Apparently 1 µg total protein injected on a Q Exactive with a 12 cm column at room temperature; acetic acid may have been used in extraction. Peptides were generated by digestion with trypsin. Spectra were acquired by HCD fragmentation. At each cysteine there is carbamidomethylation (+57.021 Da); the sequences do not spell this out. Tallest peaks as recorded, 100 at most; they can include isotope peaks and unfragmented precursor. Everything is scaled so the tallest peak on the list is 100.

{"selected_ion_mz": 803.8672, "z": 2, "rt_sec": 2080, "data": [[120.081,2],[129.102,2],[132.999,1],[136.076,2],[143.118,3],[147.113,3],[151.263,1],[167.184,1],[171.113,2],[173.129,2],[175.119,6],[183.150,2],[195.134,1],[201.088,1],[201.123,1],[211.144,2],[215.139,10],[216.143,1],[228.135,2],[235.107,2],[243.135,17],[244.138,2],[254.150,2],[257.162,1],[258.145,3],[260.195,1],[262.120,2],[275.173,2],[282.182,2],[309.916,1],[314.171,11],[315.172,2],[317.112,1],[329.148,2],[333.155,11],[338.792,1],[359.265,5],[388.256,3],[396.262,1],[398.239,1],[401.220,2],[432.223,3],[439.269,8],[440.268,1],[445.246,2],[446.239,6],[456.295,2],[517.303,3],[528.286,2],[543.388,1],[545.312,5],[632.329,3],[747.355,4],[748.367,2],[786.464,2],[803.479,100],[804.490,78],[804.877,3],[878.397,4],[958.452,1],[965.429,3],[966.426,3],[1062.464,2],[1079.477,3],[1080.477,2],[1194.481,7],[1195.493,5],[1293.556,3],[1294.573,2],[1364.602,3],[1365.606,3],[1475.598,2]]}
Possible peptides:
- IEAVDNSMDDELQK	0.99
Mods: none; Molecular formula: C65H107N17O28S; Theoretical neutral mass: 1605.7192 Da; Matched intensity: 26%
Interpreted peaks: y1-H2O at 129.102, internal-AV-CO at 143.118, y1 at 147.113, internal-AV at 171.113, internal-EA at 201.088, a2 at 215.139, a2 isotope at 216.143, b2 at 243.135, b2 isotope at 244.138, y2-H2O at 257.162, y2-NH3 at 258.145, y2 at 275.173, b3 at 314.171, b3 isotope at 315.172, internal-DNS at 317.112, internal-VDN at 329.148, y3 at 388.256, y4 at 517.303, y5 at 632.329, y6 at 747.355, y7 at 878.397, y8 at 965.429, y8 isotope at 966.426, y9 at 1079.477, y9 isotope at 1080.477, y11 at 1293.556, y12 at 1364.602, y12 isotope at 1365.606